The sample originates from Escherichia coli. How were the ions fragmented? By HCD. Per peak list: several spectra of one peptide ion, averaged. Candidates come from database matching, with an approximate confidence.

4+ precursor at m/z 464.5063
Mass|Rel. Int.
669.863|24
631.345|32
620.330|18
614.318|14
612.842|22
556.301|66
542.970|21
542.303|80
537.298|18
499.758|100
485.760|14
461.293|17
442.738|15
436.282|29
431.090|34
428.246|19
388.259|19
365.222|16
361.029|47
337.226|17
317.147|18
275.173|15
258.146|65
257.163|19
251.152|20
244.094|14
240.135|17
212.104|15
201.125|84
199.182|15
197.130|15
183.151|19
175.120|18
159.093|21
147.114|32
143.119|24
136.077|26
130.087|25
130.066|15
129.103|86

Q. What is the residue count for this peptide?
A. A total of 15 residues.

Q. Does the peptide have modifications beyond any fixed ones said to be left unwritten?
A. The answer is no.

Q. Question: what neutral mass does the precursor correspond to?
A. 1853.996 Da. Working: subtract the proton mass 1.00728 from the m/z, then multiply by 4.

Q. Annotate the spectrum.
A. 147.11 (y1), 275.17 (y2), 388.26 (y3), 631.35 (y5), 542.97 (y13+++), 442.74 (b7++), 499.76 (b8++), 556.30 (b9++), 612.84 (b10++), 669.86 (b11++), 129.10 (y1-H2O), 130.09 (y1-NH3), 257.16 (y2-H2O), 258.15 (y2-NH3), 614.32 (y5-NH3), 201.13 (a2), 244.09 (NE internal)

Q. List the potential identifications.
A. DLDRIDRNILNELQK [confident, 99%]

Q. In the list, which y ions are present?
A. y1, y2, y3, y5 and y13.

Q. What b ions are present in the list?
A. b7, b8, b9, b10 and b11.

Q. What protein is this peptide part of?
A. Leucine-responsive regulatory protein (lrp, P0ACJ0), residues 11 to 25.

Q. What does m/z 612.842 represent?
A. Ion: b10++. m/z: 612.842. Corresponds to the first 10 residues (DLDRIDRNIL), charge 2+.